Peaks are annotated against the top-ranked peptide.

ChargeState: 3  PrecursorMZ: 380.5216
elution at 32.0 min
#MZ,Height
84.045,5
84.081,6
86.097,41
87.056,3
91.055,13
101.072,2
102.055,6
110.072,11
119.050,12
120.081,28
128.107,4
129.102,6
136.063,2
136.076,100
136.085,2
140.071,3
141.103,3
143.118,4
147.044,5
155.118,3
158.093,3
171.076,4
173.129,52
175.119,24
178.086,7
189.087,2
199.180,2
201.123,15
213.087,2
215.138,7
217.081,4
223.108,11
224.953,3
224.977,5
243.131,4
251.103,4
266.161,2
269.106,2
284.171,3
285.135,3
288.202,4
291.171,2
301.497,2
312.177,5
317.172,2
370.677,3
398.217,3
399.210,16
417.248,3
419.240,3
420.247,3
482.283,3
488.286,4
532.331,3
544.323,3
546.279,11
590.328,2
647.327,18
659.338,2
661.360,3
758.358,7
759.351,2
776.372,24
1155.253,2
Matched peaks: y(1) +R = 175.119 | y(2) +H = 312.177 | y(3) +S = 399.210 | y(4) +F = 546.279 | y(5) +T = 647.327 | y(6) +E = 776.372 | b(2) +YS = 251.103 | y(1)-17 = 158.093 | y(6)-18 = 758.358 | a(2) = 223.108 | internal-SL-28 = 173.129 | internal-SL = 201.123 | immonium E-18 = 84.045 | immonium L/I = 86.097 | immonium E = 102.055 | immonium H = 110.072 | immonium F = 120.081 | immonium Y = 136.076
Candidates, best first:
1. YSLETFSHR (50%)
2. YSIETFSHR (50%)
Mass alone cannot separate the I and L versions.

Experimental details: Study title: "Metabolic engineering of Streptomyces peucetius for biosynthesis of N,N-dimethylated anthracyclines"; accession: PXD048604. Biological source: Streptomyces peucetius subsp. caesius. The industrial Streptomyces peucetius strain G001 was engineered with aclarubicin and rhodomycin pathway genes and a dnrS deletion to produce N,N-dimethylated anthracyclines. Label-free quantitative proteomics of the engineered strain MAG304, grown in E1 medium and harvested after 2, 3 or 4 days, was used to check whether the P450 DoxA is abundant enough. Protease: trypsin. The instrument was Q Exactive HF, and the fragmentation method was HCD.